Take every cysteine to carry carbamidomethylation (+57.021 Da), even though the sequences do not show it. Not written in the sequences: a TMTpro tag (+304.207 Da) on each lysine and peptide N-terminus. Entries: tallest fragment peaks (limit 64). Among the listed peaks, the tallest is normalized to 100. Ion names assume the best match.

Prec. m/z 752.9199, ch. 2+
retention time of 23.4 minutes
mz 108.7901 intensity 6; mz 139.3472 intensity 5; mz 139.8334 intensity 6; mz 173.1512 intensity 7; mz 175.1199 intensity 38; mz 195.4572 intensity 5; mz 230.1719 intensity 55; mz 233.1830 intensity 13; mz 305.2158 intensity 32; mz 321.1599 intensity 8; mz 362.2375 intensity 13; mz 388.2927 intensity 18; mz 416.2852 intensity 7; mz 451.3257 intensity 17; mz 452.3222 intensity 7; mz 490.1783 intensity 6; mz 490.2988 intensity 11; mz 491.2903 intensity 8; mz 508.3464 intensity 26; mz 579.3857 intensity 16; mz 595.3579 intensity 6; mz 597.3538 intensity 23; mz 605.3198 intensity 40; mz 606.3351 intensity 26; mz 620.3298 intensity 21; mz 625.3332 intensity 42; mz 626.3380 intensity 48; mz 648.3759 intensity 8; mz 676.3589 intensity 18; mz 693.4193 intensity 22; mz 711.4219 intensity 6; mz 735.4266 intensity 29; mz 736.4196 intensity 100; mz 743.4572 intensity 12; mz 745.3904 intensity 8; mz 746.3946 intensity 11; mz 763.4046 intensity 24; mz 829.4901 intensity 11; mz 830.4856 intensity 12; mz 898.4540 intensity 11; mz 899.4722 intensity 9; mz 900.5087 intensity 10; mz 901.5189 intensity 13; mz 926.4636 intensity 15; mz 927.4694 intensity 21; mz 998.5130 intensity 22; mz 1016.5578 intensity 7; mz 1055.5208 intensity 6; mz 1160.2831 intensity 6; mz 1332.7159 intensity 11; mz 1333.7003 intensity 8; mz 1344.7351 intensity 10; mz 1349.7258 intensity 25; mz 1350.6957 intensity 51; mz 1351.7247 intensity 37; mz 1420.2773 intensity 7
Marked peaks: y1 +K (451.33), y2 +G (508.35), y3 +A (579.39), y5 +SY (829.49), y6 +A (900.51), b1 +G (362.24), b2 +Q (490.30), b3 +D (605.32), b4 +A (676.36), b5 +S (763.40), b6 +Y (926.46), y7-NH3 (998.51), b5-H2O (745.39), tag ion (305.22)
Potential peptides:
#1 GQDASYAGK | high
Chemical formula: C53[13C]14H107N13[15N]4O21; Monoisotopic mass: 1503.8179 Da; Explained intensity: 25%; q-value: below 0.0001; Protein: Neuronal tyrosine-phosphorylated phosphoinositide-3-kinase adapter 2 (Nyap2, Q8BM65); Residues: 82-90; Measured neutral mass: 1503.825 Da; Residues the ladder does not order: none

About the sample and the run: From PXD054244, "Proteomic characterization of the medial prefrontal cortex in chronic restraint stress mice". Origin (species): Mus musculus. Recorded for this sample: material: medial prefrontal cortex. Proteins were proteolysed with trypsin. Instrument used: Orbitrap Fusion Lumos.